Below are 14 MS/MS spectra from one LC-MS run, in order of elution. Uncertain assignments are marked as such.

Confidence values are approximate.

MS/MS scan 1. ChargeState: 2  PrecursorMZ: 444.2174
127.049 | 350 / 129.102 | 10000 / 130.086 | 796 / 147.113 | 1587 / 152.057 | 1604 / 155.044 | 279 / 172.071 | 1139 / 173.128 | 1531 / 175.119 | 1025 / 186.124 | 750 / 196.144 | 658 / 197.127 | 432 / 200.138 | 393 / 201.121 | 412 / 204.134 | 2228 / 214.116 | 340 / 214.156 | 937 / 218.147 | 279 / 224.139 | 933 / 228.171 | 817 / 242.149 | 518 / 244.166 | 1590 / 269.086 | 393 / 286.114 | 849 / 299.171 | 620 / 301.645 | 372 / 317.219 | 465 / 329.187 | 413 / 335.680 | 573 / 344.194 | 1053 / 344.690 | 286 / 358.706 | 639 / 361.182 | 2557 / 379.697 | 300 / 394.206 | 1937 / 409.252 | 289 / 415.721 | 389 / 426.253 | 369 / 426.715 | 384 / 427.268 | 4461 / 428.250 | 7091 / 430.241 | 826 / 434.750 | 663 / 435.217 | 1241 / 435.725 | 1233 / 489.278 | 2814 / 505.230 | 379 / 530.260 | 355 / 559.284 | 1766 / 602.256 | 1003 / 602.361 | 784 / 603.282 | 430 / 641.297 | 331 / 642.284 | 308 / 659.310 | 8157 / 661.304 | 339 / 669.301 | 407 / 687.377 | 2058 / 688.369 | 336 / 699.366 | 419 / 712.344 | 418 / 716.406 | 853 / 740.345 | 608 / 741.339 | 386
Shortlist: not identified
Seems to contain ions of: GNNLKGER [z=2] - 172.071: b2; 175.119: y1; 286.114: b3; 361.182: y3; 489.278: y4; 602.361: y5; 716.406: y6

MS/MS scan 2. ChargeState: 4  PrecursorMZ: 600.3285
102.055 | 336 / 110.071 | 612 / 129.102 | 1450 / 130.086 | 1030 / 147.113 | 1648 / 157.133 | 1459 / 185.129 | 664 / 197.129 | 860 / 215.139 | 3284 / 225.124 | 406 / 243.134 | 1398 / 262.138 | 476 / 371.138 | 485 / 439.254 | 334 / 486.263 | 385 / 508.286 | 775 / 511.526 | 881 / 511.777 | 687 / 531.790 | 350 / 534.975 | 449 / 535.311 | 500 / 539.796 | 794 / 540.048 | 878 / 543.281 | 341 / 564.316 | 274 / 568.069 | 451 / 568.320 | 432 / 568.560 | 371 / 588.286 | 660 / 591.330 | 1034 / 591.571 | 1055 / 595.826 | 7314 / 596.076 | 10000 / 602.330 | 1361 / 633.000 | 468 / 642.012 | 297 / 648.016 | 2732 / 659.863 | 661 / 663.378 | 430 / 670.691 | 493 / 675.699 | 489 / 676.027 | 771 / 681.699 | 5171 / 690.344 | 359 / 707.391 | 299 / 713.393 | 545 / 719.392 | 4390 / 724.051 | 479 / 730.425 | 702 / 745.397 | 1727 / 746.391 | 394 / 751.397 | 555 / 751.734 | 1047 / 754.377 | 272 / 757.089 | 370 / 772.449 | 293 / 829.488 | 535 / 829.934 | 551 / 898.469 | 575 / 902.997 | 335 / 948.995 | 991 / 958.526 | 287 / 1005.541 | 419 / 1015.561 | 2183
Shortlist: no reliable match

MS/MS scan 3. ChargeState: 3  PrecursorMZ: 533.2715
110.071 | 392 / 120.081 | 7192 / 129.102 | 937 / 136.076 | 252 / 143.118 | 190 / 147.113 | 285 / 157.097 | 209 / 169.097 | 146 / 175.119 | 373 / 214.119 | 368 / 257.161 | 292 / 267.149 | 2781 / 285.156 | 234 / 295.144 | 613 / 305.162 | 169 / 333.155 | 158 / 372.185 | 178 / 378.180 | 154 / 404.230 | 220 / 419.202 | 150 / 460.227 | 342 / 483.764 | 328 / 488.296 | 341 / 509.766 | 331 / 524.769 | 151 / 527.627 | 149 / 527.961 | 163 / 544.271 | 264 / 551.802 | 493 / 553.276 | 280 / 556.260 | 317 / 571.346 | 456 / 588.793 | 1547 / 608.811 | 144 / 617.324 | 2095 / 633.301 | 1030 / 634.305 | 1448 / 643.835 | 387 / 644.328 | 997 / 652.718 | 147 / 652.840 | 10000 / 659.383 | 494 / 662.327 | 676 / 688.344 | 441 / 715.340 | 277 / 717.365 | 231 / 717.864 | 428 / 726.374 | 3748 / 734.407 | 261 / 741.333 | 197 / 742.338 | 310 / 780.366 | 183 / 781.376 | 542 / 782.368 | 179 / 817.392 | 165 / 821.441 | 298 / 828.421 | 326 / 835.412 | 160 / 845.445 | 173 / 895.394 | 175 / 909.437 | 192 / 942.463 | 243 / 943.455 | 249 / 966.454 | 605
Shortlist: no reliable match

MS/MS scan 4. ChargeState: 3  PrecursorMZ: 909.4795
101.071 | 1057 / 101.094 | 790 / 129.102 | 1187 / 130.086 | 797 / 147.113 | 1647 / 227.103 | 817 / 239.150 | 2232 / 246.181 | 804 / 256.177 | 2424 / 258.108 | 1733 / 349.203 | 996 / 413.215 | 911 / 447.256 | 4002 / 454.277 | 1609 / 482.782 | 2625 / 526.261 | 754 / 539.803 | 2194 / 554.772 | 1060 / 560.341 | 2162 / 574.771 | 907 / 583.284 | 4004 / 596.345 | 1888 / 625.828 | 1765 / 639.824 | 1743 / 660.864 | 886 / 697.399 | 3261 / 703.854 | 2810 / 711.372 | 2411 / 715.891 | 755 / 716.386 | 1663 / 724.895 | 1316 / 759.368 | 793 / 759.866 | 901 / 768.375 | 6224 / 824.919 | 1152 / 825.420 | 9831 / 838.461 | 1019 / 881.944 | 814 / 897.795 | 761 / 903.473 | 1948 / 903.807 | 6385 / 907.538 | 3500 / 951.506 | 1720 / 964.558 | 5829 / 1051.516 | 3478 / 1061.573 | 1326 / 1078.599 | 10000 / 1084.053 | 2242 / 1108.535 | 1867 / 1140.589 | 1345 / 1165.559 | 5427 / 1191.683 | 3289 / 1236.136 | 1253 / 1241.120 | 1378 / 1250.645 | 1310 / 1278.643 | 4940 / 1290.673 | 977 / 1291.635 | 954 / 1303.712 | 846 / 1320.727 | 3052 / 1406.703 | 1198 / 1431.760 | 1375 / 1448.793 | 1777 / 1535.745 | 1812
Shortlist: unidentified

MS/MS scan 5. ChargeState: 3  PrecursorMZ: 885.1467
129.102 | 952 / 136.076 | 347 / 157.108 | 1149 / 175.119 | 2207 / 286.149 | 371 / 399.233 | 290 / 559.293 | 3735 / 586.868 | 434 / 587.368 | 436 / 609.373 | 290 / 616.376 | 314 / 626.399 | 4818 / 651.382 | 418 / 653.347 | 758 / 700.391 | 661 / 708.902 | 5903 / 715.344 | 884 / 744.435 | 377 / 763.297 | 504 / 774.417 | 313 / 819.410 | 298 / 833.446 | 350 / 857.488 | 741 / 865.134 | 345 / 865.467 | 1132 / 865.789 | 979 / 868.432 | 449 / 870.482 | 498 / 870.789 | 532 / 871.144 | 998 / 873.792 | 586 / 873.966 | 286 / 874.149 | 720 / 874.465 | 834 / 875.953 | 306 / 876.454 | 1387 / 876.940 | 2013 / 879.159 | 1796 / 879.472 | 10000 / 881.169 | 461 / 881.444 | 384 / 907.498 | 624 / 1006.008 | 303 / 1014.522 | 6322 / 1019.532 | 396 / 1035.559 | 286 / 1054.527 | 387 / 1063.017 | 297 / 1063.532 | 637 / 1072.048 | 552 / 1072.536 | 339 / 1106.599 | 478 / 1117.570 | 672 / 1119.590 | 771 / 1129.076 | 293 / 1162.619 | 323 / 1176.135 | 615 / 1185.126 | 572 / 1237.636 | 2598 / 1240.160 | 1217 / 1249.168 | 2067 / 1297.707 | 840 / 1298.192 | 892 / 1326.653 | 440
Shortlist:
1. RKILYSRSGRPSVLNNSQTSFSR (about even, 45%)
2. none of these (about even, 55%)
Fragment ions: 175.119: y1; 1072.048: y19²⁺; 1185.126: y21²⁺; 1249.168: y22²⁺; 609.373: b10²⁺; 1240.160: b22²⁺; 157.108: y1-H2O; 1063.017: y19-H2O²⁺; 1063.532: y19-NH3²⁺; 1119.590: y20-H2O²⁺; 1176.135: y21-H2O²⁺; 744.435: b6-NH3; 879.159: p-H2O³⁺; 879.472: p-NH3³⁺; 136.076: immonium Y

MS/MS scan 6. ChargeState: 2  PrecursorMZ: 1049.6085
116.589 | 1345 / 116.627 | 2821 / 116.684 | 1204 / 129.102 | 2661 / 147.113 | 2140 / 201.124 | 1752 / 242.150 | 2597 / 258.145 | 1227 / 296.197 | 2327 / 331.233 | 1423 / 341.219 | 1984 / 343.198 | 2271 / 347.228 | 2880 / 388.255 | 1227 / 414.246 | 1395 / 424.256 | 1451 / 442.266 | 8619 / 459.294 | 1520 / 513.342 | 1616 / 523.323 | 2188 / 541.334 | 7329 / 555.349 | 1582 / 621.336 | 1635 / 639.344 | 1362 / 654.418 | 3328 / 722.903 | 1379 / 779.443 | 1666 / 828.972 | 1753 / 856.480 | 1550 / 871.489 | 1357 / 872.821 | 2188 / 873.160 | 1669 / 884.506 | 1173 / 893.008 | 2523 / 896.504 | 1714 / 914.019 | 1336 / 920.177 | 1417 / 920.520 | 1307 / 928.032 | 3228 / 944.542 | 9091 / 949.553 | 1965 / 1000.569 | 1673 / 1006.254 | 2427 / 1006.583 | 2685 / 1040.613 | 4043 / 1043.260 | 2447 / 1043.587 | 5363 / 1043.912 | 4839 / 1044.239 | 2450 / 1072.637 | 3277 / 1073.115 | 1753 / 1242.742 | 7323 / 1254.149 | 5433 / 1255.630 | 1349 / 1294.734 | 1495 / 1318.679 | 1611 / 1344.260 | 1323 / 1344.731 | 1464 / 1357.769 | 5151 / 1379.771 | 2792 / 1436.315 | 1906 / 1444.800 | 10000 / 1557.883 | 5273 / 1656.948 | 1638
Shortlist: none found
Seems to contain ions of: VTLQVISNGLKPAQTTVTVK [z=2] - 147.113: y1; 201.124: b2; 347.228: y3; 442.266: b4; 541.334: b5; 654.418: b6; 944.542: y9; 1072.637: y10; 1242.742: y12

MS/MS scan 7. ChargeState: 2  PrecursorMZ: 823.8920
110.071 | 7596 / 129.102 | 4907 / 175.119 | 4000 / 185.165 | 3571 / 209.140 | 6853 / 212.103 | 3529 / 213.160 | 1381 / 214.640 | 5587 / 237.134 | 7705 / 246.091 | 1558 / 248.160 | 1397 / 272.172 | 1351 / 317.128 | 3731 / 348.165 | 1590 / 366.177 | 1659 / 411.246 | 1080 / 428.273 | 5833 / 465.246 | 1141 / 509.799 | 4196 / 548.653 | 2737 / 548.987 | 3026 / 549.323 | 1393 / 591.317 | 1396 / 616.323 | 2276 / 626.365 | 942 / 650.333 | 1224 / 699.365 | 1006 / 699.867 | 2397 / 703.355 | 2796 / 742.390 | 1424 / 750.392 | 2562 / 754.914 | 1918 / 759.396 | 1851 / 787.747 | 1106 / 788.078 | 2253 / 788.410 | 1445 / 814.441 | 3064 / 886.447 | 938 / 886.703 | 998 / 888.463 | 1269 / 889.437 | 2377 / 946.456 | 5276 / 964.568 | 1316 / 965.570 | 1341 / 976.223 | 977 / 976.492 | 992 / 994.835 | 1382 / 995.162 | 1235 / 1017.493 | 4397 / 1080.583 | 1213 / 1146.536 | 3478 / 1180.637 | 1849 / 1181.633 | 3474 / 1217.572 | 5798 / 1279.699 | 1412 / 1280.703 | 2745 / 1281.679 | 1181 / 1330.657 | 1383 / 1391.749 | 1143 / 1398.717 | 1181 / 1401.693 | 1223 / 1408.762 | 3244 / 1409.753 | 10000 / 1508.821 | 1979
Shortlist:
1. MNASYSSK[+42.0106]KDSSATK (less likely, 20%)
2. MNASYSSKK[+42.0106]DSSATK (less likely, 15%)
3. none of these (more likely than not, 65%)
Fragment ions for the first candidate: 248.160: y2; 1330.657: y12; 1401.693: y13; 246.091: b2; 317.128: b3; 129.102: y1-H2O; 976.492: y9-NH3

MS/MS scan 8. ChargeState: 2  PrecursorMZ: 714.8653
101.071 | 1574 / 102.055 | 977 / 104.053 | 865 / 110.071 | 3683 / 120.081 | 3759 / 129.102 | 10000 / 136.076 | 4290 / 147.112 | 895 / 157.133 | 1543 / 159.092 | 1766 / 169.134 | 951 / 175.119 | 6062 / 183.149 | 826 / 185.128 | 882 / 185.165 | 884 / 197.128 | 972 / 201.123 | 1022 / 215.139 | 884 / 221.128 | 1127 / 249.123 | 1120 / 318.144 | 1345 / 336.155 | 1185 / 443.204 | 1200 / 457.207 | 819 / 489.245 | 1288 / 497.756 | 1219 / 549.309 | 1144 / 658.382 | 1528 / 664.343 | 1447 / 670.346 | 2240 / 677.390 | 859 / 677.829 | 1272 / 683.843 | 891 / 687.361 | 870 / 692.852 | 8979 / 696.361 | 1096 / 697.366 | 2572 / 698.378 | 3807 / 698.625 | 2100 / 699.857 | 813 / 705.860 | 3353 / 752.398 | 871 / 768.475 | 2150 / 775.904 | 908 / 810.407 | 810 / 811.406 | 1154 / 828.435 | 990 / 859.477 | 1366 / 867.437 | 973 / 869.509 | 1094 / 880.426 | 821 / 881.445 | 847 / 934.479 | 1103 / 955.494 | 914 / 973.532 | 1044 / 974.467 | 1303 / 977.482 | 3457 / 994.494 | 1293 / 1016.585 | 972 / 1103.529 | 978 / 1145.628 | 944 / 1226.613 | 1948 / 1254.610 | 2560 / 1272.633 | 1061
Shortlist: unknown

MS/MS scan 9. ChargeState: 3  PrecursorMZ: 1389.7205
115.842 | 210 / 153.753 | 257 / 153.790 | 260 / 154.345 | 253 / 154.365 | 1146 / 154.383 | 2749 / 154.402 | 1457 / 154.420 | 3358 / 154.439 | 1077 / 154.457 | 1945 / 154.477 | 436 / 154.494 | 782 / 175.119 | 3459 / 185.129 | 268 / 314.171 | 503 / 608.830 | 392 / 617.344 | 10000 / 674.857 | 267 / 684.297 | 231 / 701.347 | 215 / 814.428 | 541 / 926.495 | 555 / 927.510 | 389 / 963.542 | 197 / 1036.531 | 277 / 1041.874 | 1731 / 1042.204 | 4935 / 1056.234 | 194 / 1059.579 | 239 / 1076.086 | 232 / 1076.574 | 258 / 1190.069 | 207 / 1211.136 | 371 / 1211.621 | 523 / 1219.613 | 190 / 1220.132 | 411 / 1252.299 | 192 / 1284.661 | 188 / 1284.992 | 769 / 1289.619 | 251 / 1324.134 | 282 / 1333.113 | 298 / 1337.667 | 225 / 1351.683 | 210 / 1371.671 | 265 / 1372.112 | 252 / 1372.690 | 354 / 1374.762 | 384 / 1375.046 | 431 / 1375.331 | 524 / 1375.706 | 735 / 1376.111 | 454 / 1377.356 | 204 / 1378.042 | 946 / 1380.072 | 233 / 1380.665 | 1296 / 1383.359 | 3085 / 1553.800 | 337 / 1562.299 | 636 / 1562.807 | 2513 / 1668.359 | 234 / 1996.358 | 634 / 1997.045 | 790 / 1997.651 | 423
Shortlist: none found

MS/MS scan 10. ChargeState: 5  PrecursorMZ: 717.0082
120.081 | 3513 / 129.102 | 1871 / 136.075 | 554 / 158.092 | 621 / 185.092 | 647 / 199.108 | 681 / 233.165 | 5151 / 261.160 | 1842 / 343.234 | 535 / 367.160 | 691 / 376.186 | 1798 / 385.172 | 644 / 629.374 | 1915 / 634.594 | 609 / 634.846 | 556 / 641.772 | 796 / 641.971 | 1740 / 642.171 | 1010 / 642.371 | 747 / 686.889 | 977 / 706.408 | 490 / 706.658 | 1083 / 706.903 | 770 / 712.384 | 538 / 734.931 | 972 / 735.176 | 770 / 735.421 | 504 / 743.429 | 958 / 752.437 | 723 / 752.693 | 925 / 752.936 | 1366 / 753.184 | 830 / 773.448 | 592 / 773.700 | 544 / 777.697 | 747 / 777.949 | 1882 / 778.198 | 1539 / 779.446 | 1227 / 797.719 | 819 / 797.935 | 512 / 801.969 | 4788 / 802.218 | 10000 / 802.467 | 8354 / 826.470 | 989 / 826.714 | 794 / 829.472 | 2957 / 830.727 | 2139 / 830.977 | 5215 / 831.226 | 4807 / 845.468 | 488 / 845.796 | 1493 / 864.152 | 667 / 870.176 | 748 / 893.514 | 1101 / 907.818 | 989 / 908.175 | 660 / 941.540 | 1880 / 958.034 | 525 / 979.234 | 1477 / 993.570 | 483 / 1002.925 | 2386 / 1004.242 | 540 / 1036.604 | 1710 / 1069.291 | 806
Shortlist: no confident match

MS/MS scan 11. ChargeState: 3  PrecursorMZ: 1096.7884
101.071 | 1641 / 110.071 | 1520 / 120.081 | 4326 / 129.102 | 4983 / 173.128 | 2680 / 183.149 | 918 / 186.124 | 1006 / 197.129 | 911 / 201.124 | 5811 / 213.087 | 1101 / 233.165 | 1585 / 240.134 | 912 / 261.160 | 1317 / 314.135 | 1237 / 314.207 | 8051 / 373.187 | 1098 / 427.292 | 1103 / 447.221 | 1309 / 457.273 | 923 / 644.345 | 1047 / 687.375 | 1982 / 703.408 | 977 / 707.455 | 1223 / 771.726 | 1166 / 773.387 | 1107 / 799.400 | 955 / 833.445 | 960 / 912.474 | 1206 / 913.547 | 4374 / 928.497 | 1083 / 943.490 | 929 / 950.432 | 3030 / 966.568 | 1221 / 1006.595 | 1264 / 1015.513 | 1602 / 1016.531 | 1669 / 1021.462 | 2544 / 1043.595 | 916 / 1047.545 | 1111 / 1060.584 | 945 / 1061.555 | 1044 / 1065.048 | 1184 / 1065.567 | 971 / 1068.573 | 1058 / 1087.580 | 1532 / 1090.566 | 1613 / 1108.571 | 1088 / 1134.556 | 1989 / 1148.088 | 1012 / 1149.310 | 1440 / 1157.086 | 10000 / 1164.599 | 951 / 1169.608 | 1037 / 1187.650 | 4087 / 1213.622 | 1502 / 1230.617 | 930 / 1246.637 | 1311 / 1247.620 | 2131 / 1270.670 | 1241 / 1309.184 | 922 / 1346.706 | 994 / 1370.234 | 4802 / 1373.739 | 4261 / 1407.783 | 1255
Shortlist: no confident match

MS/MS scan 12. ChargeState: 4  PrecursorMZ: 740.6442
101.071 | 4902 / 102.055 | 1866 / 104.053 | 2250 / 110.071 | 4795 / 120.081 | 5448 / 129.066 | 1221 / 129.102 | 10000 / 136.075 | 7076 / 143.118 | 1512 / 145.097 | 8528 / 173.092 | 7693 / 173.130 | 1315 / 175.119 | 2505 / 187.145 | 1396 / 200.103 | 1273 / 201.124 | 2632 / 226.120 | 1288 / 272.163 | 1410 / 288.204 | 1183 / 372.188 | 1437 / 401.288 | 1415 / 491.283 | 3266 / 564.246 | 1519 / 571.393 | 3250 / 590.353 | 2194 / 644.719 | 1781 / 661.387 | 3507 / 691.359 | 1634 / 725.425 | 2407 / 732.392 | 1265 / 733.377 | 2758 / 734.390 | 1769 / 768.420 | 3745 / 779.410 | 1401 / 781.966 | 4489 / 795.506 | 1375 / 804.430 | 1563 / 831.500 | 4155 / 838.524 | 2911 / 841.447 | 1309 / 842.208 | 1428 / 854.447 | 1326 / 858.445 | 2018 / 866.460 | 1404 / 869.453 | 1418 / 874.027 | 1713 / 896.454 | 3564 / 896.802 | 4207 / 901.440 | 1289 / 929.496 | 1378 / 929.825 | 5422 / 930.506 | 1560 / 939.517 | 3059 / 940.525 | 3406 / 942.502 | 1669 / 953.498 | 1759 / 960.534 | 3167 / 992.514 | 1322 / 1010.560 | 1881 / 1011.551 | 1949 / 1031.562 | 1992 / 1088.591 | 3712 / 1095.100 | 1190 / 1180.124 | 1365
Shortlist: none found

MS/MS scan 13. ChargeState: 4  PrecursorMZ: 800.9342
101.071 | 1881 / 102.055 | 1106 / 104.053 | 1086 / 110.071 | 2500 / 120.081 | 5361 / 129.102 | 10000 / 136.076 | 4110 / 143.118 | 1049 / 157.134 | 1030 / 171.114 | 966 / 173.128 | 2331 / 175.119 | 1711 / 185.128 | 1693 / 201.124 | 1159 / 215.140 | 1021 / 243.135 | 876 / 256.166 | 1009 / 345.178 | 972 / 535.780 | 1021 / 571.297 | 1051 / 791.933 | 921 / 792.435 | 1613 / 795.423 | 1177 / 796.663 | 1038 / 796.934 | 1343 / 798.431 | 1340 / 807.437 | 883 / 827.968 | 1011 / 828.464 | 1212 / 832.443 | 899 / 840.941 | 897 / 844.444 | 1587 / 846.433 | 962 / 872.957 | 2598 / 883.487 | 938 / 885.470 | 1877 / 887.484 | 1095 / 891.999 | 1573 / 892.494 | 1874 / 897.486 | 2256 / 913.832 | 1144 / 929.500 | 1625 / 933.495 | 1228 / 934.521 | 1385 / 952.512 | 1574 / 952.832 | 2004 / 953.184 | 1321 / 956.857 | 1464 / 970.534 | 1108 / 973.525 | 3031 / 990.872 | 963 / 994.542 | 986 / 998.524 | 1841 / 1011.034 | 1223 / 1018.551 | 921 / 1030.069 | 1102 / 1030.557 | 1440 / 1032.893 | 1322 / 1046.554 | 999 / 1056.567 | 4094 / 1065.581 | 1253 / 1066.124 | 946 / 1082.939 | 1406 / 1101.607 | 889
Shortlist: unidentified

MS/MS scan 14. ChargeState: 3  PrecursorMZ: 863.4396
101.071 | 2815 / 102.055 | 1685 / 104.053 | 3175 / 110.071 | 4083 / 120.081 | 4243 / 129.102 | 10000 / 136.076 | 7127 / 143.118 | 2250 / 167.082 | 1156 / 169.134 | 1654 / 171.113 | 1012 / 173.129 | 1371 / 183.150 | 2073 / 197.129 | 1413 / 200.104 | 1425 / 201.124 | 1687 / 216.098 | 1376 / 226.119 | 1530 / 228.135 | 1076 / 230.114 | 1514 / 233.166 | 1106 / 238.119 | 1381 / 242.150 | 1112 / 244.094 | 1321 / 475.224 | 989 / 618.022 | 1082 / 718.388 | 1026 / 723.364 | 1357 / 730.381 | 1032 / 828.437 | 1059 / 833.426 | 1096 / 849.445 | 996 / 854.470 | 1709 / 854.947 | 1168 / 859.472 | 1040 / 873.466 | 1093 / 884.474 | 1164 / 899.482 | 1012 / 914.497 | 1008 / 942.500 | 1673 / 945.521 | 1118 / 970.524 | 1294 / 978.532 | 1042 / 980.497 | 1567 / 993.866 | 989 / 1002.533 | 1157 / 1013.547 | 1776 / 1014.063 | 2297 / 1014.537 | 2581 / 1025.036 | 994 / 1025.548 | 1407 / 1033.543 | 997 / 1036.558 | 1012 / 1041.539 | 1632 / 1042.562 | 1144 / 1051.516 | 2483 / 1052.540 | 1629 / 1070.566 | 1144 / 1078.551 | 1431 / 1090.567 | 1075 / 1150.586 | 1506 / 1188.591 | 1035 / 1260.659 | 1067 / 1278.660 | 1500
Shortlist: none found

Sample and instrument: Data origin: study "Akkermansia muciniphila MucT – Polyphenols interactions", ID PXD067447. Taxon: Akkermansia muciniphila ATCC BAA-835. Enzyme: trypsin. MS/MS on Orbitrap Exploris 480, fragmentation by HCD.